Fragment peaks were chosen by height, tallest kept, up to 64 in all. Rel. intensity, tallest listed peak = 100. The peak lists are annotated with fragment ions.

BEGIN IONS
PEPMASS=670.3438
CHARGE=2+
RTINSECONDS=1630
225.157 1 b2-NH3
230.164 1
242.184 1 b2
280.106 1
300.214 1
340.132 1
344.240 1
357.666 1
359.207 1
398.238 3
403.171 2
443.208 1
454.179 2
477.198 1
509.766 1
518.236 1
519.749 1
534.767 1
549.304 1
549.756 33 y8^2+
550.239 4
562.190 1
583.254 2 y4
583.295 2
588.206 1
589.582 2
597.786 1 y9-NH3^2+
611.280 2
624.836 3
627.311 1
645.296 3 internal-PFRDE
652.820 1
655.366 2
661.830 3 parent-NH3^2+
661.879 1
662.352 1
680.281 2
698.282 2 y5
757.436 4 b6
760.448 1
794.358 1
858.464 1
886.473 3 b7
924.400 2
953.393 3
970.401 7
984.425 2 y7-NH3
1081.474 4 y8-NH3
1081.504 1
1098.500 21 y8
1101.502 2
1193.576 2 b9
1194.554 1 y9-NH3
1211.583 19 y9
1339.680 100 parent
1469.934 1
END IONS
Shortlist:
  KLPFRDEC(+57.02)FK: almost certain
Precursor mass error: -1.8 ppm
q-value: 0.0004
Protein: trypsin (CFI, A0A673W3Y2)
Residues: 521-530
Measured neutral mass: 1338.673 Da

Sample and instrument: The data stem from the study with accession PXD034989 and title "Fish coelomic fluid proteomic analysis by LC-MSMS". The proteins had been digested by trypsin. Spectra were acquired on timsTOF Pro.